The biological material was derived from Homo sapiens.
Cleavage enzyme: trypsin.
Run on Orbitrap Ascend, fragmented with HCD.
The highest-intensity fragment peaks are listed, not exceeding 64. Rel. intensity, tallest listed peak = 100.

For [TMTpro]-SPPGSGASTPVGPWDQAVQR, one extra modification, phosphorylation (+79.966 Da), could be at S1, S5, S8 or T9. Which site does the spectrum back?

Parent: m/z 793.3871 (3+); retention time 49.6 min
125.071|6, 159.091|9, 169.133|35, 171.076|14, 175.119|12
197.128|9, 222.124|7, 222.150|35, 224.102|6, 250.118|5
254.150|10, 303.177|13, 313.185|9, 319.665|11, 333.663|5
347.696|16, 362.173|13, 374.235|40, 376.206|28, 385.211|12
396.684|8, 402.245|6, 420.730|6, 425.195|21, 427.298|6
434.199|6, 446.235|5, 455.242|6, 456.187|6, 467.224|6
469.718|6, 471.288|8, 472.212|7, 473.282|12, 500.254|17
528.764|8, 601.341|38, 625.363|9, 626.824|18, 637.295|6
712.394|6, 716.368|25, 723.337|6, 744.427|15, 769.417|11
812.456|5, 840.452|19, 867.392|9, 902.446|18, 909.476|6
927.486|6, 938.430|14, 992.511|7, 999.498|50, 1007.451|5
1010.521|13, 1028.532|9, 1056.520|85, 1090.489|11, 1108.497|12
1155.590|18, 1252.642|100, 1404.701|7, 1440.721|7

The modification is located at S1, i.e. [TMTpro]-S[Phospho]PPGSGASTPVGPWDQAVQR. The modification must be on S1, not on S5, to fit b1 at 472.212 and b4 at 723.337. The modification must be on S1, not on S8, to fit b6 at 867.392, b7 at 938.430 and y13 at 1440.721. Checked against b6 at 867.392, b7 at 938.430 and y13 at 1440.721: S1 fits, no fit for T9.

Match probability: 99%
Fragment ions:
m/z 175.119: y1
m/z 303.177: y2
m/z 402.245: y3
m/z 473.282: y4
m/z 601.341: y5
m/z 716.368: y6
m/z 902.446: y7
m/z 999.498: y8
m/z 500.254: y8^2+
m/z 1056.520: y9
m/z 528.764: y9^2+
m/z 1155.590: y10
m/z 1252.642: y11
m/z 626.824: y11^2+
m/z 1440.721: y13
m/z 472.212: b1
m/z 723.337: b4
m/z 867.392: b6
m/z 938.430: b7
m/z 471.288: b2-H3PO4
m/z 625.363: b4-H3PO4
m/z 712.394: b5-H3PO4
m/z 769.417: b6-H3PO4
m/z 840.452: b7-H3PO4
m/z 927.486: b8-H3PO4
m/z 1007.451: b8-H2O
m/z 1028.532: b9-H3PO4
m/z 1108.497: b9-H2O
m/z 169.133: int(PV-CO)
m/z 197.128: int(PV)
m/z 254.150: int(PVG)
m/z 456.187: int(GPWD)
m/z 467.224: int(PPGSGA)
m/z 159.091: immonium W